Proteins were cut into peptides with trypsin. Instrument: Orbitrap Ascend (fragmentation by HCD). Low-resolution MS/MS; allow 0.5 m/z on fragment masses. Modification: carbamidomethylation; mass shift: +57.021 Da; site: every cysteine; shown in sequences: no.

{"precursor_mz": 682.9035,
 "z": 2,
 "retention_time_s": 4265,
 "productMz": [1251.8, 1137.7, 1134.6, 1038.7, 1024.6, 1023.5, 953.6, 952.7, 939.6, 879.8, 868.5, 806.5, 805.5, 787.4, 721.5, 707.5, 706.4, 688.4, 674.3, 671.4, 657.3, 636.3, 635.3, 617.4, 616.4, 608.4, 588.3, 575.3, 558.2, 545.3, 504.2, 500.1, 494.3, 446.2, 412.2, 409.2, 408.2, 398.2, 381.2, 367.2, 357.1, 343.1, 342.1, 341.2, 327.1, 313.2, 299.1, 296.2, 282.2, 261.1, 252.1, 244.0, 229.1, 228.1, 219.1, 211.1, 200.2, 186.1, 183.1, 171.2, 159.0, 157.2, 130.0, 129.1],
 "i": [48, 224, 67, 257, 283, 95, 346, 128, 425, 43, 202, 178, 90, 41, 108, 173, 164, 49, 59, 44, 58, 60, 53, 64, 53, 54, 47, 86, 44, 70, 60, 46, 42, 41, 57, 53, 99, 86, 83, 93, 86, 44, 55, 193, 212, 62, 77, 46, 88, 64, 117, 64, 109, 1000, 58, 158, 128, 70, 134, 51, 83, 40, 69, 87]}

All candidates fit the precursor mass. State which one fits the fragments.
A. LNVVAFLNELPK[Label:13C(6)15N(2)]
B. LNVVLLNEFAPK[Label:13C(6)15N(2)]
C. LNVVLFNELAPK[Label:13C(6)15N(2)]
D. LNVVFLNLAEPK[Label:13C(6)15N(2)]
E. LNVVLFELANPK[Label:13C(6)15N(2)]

A

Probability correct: 99%
Annotated peaks: 228.1 b2, 939.6 y8, 1038.7 y9, 1137.7 y10, 327.1 b3, 868.5 y7, 211.1 b2-NH3, 200.2 a2, 252.1 y2, 721.5 y6, 408.2 b4-H2O, 398.2 a4, 299.1 a3, 617.4 y11-H2O^2, 608.4 y5, 616.4 a6, 1251.8 y11, 494.3 y4